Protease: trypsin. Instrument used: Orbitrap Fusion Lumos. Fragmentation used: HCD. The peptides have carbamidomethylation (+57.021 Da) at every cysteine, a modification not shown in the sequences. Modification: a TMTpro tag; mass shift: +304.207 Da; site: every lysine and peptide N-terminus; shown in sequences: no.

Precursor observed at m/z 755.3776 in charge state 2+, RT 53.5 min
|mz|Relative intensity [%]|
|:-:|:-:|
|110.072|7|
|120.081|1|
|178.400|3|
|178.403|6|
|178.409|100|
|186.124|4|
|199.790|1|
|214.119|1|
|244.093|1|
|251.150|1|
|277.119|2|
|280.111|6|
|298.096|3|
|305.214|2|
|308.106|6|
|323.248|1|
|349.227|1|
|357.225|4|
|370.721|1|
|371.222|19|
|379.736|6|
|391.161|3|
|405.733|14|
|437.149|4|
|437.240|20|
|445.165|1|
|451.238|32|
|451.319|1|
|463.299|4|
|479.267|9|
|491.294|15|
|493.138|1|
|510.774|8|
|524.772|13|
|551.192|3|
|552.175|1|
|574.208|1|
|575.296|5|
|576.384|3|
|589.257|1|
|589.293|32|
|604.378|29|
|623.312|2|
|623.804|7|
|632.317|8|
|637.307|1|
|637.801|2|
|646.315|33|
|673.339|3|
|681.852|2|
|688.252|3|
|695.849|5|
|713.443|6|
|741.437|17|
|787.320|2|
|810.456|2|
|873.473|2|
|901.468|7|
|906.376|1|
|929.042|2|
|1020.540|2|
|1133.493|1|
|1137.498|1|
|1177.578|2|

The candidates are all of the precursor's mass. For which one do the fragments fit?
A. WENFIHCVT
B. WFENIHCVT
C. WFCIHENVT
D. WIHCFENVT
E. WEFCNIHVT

D fits best. Matched b and y ion counts: 3 for A, 3 for B, 6 for C, 11 for D and 3 for E.

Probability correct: 99%
Annotation: 906.376 -> y7+, 491.294 -> b1+, 604.378 -> b2+, 741.437 -> b3+, 901.468 -> b4+, 451.238 -> b4++, 524.772 -> b5++, 1177.578 -> b6+, 589.293 -> b6++, 646.315 -> b7++, 695.849 -> b8++, 637.307 -> b7-H2O++, 637.801 -> b7-NH3++, 463.299 -> a1+, 576.384 -> a2+, 713.443 -> a3+, 873.473 -> a4+, 186.124 -> int. NV-CO, 214.119 -> int. NV, 244.093 -> int. EN, 251.150 -> int. IH, 277.119 -> int. FE, 280.111 -> int. CF-CO, 298.096 -> int. HC, 308.106 -> int. CF, 391.161 -> int. FEN, 437.149 -> int. CFE, 445.165 -> int. HCF, 551.192 -> int. CFEN, 574.208 -> int. HCFE, 110.072 -> H immonium, 120.081 -> F immonium, 305.214 -> whole tag